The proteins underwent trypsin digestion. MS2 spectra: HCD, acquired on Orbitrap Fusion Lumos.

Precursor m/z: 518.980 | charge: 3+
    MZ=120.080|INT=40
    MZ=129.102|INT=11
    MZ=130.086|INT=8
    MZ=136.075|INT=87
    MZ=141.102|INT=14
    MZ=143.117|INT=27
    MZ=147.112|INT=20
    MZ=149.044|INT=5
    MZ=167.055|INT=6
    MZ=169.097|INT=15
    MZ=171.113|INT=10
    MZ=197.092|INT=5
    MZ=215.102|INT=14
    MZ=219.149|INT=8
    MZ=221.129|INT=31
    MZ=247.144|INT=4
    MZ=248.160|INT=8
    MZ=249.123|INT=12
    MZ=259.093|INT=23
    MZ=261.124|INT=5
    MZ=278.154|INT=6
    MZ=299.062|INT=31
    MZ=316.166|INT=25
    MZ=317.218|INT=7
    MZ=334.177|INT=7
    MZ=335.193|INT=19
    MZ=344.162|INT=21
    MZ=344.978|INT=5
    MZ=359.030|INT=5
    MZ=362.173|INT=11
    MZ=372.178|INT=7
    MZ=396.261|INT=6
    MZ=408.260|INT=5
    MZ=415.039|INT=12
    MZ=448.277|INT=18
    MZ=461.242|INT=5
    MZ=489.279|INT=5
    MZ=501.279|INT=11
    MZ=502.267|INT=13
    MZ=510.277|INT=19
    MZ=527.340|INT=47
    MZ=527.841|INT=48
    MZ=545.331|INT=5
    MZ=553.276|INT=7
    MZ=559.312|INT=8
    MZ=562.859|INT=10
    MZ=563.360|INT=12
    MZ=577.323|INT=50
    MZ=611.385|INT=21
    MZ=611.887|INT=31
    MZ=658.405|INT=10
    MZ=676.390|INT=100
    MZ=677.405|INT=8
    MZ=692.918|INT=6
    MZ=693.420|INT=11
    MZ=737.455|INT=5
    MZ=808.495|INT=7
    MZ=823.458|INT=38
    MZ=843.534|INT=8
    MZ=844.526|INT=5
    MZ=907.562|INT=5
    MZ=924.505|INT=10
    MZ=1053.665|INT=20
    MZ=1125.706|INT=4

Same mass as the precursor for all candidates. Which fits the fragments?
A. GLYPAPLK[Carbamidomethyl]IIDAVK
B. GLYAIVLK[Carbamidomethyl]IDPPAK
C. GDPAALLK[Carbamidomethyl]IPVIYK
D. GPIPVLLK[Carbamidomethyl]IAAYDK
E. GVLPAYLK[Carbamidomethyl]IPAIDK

Option A, GLYPAPLK[Carbamidomethyl]IIDAVK. Tally of matched b and y ions: 13 for A, 5 for B, 2 for C, 1 for D and 1 for E.

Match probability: 90%
Identified fragments:
y1-H2O+: 129.102
y1-NH3+: 130.086
Y immonium: 136.075
a2+: 143.117
y1+: 147.112
b2+: 171.113
b3-H2O+: 316.166
y3+: 317.218
b3+: 334.177
PLK[Carbamidomethyl] internal: 396.261
b5+: 502.267
y9++: 527.340
y9++ 13C: 527.841
y5+: 545.331
y10++: 562.859
y10++ 13C: 563.360
y11++: 611.385
y11++ 13C: 611.887
y6+: 658.405
y12++: 692.918
PLK[Carbamidomethyl]IID internal: 737.455
y7+: 843.534
y9+: 1053.665